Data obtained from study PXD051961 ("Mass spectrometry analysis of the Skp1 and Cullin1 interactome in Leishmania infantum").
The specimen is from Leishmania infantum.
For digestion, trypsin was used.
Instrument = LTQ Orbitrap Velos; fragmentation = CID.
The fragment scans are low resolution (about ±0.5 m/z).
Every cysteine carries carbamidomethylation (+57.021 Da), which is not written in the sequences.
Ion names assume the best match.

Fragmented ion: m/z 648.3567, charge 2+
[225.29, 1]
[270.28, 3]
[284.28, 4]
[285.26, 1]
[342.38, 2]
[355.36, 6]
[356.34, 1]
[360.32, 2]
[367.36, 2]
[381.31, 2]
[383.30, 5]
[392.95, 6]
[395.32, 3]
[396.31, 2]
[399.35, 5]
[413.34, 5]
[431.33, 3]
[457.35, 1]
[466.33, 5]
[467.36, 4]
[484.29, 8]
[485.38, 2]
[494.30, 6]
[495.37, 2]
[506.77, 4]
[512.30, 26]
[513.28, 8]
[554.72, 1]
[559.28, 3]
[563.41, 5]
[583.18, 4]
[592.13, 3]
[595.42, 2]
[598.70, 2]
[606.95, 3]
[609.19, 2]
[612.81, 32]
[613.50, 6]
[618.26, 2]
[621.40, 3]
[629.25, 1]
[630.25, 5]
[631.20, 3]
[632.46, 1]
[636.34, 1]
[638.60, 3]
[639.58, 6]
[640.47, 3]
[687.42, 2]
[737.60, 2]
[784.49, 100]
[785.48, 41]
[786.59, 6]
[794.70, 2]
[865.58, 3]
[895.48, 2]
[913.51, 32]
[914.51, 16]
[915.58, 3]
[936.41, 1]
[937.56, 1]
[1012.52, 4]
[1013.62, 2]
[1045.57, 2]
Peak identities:
y3 +GQR	360.32
y4 +A	431.33
y5 +Q	559.28
y7 +GA	687.42
y8 +P	784.49
y9 +E	913.51
y10 +V	1012.52
y10++	506.77
y11++ +L	563.41
b3 +LGL	284.28
b4 +V	383.30
b5 +E	512.30
b9	865.58
y4-H2O	413.34
b5-H2O	494.30
a4	355.36
a5	484.29
b5-H2O isotope	495.37
b5 isotope	513.28
y8 isotope	785.48
y9 isotope	914.51
y10 isotope	1013.62
Call: LGLVEPGAQAGQR
Conf.: confident, 99%
Next best: -
PTMs: none; Molecular formula: C55H94N18O18; Explained intensity: 67%; Bond coverage: 8 of 12; Neutral mass: 1294.699 Da; Stretches of unproven order: L1-G2, G7-A8, G11-R13